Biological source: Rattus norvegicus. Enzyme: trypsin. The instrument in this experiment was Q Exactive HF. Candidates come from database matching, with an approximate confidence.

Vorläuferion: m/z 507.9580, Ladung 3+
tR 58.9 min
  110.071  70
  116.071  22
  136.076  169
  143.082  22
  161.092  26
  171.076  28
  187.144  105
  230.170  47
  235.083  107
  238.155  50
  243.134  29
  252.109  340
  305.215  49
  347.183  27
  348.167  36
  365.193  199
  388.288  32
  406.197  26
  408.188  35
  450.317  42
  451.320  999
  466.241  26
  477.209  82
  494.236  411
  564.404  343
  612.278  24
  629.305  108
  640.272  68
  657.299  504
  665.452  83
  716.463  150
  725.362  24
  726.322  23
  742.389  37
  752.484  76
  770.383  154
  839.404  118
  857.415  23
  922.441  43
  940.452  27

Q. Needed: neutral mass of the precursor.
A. Subtract 1.00728 from the m/z and multiply the result by 3: 1520.852 Da.

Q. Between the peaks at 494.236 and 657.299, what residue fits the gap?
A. They sit 163.063 apart, and that matches tyrosine (Y) (residue mass 163.063).

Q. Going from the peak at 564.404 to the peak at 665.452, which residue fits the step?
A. Taking the difference yields 101.048, in agreement with threonine (T), residue mass 101.048.

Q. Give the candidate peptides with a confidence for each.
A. NHLEYLSTLK(tmtpro)
Confidence in the match: secure, 99%
Competing matches: -

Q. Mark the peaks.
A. 451.320 [y1], 657.299 [b5], 494.236 [b4], 564.404 [y2], 252.109 [b2], 365.193 [b3], 136.076 [Imm-Y], 770.383 [b6], 839.404 [b7-H2O], 629.305 [a5], 235.083 [b2-NH3], 665.452 [y3], 477.209 [b4-NH3], 752.484 [y4], 110.071 [Imm-H], 640.272 [b5-NH3], 305.215 [tag ion], 742.389 [a6], 348.167 [b3-NH3], 243.134 [int. LE], 347.183 [b3-H2O], 940.452 [b8-H2O], 406.197 [int. LEY], 466.241 [a4], 857.415 [b7]

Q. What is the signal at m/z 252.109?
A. Peak at m/z 252.109, assigned b2: the first 2 residues (NH), charge 1+.

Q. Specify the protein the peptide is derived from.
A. Amino acid transporter heavy chain SLC3A2 (Slc3a2, Q794F9), residues 139 to 148.

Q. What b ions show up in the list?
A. b2, b3, b4, b5, b6 and b7.